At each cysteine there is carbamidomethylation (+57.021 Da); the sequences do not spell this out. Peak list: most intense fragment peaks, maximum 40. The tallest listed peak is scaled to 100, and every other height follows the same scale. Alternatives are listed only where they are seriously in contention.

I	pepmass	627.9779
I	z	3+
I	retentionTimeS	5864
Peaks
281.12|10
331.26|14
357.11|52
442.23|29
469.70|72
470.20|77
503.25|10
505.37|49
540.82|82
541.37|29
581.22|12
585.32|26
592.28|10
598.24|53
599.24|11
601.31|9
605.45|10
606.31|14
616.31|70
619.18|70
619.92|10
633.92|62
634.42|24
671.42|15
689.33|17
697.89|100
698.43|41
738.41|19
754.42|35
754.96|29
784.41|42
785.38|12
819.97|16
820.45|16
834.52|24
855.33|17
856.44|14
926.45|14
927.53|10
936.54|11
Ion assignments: 331.26 y3, 601.31 y6, 738.41 y7, 469.70 y9++, 505.37 y10++, 540.82 y11++, 633.92 y12++, 697.89 y13++, 754.42 y14++, 819.97 y15++, 585.32 y16+++, 616.31 b5, 442.23 y4-NH3, 357.11 b3-H2O, 598.24 b5-H2O, 784.41 b6-H2O, 855.33 b7-H2O, 926.45 b8-H2O, 599.24 b5-H2O 13C, 785.38 b6-H2O 13C, 927.53 b8-H2O 13C
Putative peptide: ENMLQWAASLHAAQPSK - near certain
Modifications: none; Elemental formula: C82H128N24O25S; Backbone bonds with an ion: 11 of 16; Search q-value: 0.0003; Taxon: Prymnesium parvum; Precursor neutral mass: 1880.912 Da; Order not shown by the fragments: S9-L10, A12-Q14, P15-K17

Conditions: The sample under study is from Prymnesium parvum. Recorded for this sample: strain: 12B1; material: lyophilized cell pellet; extract: tryptic peptides (urea/SDS lysate). The peptides result from digestion with trypsin. Acquired on Orbitrap Fusion with CID. Fragment m/z values are accurate only to about 0.5.